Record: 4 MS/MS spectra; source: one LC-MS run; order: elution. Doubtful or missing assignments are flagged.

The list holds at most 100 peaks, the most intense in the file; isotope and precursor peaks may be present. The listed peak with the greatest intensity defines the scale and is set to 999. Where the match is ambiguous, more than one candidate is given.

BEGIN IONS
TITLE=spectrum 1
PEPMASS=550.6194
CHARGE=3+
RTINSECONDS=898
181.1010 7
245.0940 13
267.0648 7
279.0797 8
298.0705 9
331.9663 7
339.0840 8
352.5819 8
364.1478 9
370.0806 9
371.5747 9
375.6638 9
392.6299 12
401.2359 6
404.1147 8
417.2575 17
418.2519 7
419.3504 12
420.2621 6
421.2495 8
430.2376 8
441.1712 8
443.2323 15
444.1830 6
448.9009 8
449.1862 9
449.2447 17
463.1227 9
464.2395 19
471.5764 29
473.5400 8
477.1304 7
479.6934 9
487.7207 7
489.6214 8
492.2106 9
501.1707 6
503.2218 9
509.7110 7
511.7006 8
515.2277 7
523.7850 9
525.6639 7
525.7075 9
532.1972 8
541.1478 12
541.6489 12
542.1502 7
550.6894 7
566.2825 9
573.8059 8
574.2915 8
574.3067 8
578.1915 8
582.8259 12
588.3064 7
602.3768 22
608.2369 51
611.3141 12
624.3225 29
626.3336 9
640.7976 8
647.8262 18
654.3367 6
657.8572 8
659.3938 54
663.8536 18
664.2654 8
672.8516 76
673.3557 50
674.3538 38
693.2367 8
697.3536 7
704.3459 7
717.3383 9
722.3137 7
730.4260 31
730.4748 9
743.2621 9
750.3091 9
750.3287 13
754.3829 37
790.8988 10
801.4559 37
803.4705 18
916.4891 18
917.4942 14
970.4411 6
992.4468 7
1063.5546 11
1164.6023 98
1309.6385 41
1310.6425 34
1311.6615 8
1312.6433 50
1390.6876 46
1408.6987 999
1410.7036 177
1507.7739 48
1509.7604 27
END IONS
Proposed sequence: AAVPM[+15.9949]TFDAAGK[+57.0215]NKR [moderate, 65%] / AAVPM[+15.9949]TFDAAGKNK[+57.0215]R [very weak, 5%] / anything else [very weak, 30%]
Positional isomers that this scan does not fully resolve.
Peak annotations (best match): int PM[+15.9949] = 245.0940 | int TFD = 364.1478 | y7²⁺ = 401.2359 | y3 = 417.2575 | y10-H2O²⁺ = 573.8059 | y10-NH3²⁺ = 574.2915 | y10-H2O²⁺ 13C = 574.3067 | y4 = 602.3768 | int PM[+15.9949]TFD = 608.2369 | y11-NH3²⁺ = 647.8262 | y5 = 659.3938 | y6 = 730.4260 | y13²⁺ = 754.3829 | y7 = 801.4559 | y8 = 916.4891 | y8 13C = 917.4942 | y9 = 1063.5546 | y10 = 1164.6023 | y12-H2O = 1390.6876 | y12 = 1408.6987 | y13 = 1507.7739

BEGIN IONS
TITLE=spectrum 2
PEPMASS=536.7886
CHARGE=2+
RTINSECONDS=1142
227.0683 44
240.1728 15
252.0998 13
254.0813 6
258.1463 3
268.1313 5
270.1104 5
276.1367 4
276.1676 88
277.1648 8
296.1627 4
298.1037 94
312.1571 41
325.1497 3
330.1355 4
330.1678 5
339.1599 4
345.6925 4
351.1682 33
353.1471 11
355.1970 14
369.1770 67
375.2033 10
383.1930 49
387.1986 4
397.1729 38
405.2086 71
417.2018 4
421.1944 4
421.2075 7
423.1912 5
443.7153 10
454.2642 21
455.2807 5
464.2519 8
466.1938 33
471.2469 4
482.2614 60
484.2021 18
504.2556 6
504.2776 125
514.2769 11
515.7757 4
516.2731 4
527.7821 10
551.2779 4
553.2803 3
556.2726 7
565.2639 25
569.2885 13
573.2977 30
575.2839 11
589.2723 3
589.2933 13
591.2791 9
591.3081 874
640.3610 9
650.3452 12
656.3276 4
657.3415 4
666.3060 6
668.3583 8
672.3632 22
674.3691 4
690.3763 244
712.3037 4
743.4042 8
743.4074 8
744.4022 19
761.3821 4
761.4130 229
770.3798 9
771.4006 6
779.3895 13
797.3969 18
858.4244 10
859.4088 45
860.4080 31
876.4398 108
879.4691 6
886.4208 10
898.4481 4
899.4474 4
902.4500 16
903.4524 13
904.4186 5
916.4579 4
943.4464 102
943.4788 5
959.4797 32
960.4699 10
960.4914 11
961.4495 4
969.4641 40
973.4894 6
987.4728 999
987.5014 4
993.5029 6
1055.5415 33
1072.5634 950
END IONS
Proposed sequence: LT[-18.0106]DAVSVETR [strong, 90%]
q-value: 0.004
From protein: Vitamin B12 receptor (CCNA_01826, A0A0H3C7I0)
Protein positions: 241-250
Peak annotations: int T[-18.0106]DA-H2O = 252.0998 | int AVS = 258.1463 | int T[-18.0106]DA = 270.1104 | y2 = 276.1676 | y5²⁺ = 296.1627 | b3 = 312.1571 | int VET = 330.1678 | y6²⁺ = 345.6925 | a4 = 355.1970 | int T[-18.0106]DAV = 369.1770 | b4 = 383.1930 | y3-H2O = 387.1986 | y3 = 405.2086 | a5 = 454.2642 | b5-H2O = 464.2519 | b5 = 482.2614 | y4 = 504.2776 | precursor-H2O²⁺ = 527.7821 | b6-H2O = 551.2779 | b6 = 569.2885 | y5-H2O = 573.2977 | y5 = 591.3081 | a7 = 640.3610 | b7-H2O = 650.3452 | b7 = 668.3583 | y6-H2O = 672.3632 | y6 = 690.3763 | y7-H2O = 743.4042 | y7 = 761.4130 | b8-H2O = 779.3895 | b8 = 797.3969 | y8-H2O = 858.4244 | y8-NH3 = 859.4088 | y8-NH3 13C = 860.4080 | y8 = 876.4398 | b9 = 898.4481 | b9 13C = 899.4474 | y9 = 959.4797 | y9 13C = 960.4914 | precursor = 1072.5634

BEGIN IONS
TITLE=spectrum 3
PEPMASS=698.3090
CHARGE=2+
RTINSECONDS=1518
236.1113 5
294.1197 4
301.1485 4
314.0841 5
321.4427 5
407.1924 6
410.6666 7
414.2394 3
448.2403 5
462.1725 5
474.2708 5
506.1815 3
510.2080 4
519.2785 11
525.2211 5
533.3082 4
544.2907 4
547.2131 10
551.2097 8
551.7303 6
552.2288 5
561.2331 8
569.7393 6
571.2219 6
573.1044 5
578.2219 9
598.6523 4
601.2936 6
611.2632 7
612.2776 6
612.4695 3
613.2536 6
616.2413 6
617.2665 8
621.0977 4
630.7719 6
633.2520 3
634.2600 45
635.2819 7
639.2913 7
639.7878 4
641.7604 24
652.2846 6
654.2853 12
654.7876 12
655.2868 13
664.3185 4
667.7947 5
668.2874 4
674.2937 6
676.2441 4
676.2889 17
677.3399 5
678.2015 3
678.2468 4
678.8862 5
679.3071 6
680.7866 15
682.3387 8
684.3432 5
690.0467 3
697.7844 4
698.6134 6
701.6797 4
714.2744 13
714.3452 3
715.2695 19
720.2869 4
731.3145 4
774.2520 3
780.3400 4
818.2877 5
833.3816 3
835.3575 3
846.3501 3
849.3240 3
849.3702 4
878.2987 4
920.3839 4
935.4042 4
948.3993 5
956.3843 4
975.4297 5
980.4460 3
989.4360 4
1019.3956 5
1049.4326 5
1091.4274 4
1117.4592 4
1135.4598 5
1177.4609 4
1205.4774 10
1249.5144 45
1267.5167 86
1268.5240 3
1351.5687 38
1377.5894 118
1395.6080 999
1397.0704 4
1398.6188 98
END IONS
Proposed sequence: IFSGGVDYAATEK and a calcium ion in place of two protons (+37.947 Da), position not fixed by the fragments [weak, 40%] / anything else [weak, 60%]
Peak annotations: y4 = 448.2403 | y5 = 519.2785 | y12-NH3²⁺ = 633.2520 | y12²⁺ = 641.7604 | y6-H2O = 664.3185 | y6 = 682.3387 | b7 = 714.2744 | y7-NH3 = 818.2877 | b10 = 1019.3956 | y11-H2O = 1117.4592 | y11 = 1135.4598 | b12 = 1249.5144 | precursor = 1395.6080

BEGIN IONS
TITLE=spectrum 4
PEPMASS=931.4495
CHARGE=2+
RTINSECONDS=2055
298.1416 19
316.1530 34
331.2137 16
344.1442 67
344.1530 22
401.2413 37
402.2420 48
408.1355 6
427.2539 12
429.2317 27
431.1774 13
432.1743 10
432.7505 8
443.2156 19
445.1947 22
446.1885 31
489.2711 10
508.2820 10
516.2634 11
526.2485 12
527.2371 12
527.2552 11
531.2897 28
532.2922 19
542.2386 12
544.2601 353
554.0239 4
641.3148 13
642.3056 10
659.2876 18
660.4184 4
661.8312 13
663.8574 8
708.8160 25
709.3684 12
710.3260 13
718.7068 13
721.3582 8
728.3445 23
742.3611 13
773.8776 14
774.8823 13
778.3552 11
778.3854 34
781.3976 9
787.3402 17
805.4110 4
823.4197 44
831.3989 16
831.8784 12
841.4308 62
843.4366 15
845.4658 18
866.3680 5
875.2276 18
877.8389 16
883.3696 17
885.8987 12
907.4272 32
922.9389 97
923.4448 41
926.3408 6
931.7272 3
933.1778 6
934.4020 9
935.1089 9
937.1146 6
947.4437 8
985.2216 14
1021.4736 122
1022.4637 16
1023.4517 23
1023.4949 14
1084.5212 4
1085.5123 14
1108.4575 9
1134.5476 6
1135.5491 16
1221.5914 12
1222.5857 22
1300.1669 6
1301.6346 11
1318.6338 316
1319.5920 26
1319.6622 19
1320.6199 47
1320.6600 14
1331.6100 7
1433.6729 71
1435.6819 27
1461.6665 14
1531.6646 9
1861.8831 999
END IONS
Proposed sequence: VTDLDPSINEGW[+3.9949]EAGVR [strong, 90%]
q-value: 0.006
From protein: TonB-dependent receptor (CCNA_01859, A0A0H3C8C8)
Protein positions: 474-490
Peak annotations: b3-H2O = 298.1416 | b3 = 316.1530 | y3 = 331.2137 | int DLD = 344.1442 | a4 = 401.2413 | y4 = 402.2420 | b4 = 429.2317 | int TDLD = 445.1947 | a5 = 516.2634 | b5-H2O = 526.2485 | y5 = 531.2897 | y5 13C = 532.2922 | b5 = 544.2601 | b6 = 641.3148 | y13-NH3²⁺ = 708.8160 | b7-H2O = 710.3260 | y6 = 721.3582 | b7 = 728.3445 | y14²⁺ = 773.8776 | y7 = 778.3854 | b8-H2O = 823.4197 | y15²⁺ = 831.3989 | b8 = 841.4308 | y8 = 907.4272 | precursor-NH3²⁺ = 922.9389 | precursor-NH3²⁺ 13C = 923.4448 | y9 = 1021.4736 | b10 = 1084.5212 | y10 = 1134.5476 | y11 = 1221.5914 | y12-NH3 = 1301.6346 | y12 = 1318.6338 | b12 = 1331.6100 | y13 = 1433.6729 | b14 = 1531.6646 | precursor = 1861.8831

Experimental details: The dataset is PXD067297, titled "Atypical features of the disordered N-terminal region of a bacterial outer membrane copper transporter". The sample originates from Caulobacter vibrioides NA1000. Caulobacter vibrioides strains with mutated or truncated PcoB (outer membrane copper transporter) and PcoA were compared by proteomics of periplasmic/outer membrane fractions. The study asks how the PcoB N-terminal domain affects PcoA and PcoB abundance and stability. The sample: strain: NA1000; medium: PYE. Proteins were subjected to digestion with trypsin. The experiment used timsTOF Pro as its mass spectrometer.